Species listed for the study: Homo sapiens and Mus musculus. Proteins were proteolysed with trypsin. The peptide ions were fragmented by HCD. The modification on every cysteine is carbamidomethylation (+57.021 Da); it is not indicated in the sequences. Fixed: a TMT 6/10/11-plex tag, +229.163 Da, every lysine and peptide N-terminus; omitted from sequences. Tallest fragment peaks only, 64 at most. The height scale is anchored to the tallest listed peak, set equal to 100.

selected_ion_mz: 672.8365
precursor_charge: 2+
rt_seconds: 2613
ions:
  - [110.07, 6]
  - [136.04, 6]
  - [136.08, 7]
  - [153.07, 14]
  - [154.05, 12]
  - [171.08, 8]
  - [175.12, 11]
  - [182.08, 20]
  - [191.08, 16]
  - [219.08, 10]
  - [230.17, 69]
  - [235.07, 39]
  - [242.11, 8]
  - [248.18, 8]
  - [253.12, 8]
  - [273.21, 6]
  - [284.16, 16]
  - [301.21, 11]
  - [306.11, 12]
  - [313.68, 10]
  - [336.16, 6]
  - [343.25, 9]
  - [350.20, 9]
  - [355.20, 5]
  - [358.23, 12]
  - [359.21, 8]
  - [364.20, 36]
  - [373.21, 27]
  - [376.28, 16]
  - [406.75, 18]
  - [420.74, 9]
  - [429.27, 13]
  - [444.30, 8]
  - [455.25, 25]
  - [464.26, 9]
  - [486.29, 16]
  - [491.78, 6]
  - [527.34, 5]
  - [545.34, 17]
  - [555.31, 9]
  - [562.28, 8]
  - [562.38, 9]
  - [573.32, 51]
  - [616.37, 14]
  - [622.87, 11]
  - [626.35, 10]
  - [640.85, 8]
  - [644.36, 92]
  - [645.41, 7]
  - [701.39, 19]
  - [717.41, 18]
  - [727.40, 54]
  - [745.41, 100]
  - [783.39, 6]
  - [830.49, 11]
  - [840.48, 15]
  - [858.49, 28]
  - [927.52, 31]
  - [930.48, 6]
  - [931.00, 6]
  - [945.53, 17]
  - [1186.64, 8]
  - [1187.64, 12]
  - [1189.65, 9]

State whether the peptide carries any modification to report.
The answer is yes: oxidation on M10.

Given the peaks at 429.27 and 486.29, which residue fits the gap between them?
The separation is 57.02, consistent with glycine (G) at residue mass 57.02.

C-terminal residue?
Tyrosine, written Y.

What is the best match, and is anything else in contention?
AGAGSATLSM[Oxidation]AY
Est. probability: 99%
Other contenders: none close

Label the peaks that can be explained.
136.08 → imm. Y
182.08 → y_1
191.08 → int(M[Oxidation]A-CO)
219.08 → int(M[Oxidation]A)
230.17 → tag ion
235.07 → int(SM[Oxidation])
253.12 → y_2
273.21 → a_1
301.21 → b_1
306.11 → int(SM[Oxidation]A)
336.16 → y_3-CH4SO
358.23 → b_2
373.21 → int(SATL)
429.27 → b_3
486.29 → b_4
555.31 → b_5-H2O
573.32 → b_5
616.37 → a_6
626.35 → b_6-H2O
644.36 → b_6
717.41 → a_7
727.40 → b_7-H2O
745.41 → b_7
830.49 → a_8
840.48 → b_8-H2O
858.49 → b_8
927.52 → b_9-H2O
945.53 → b_9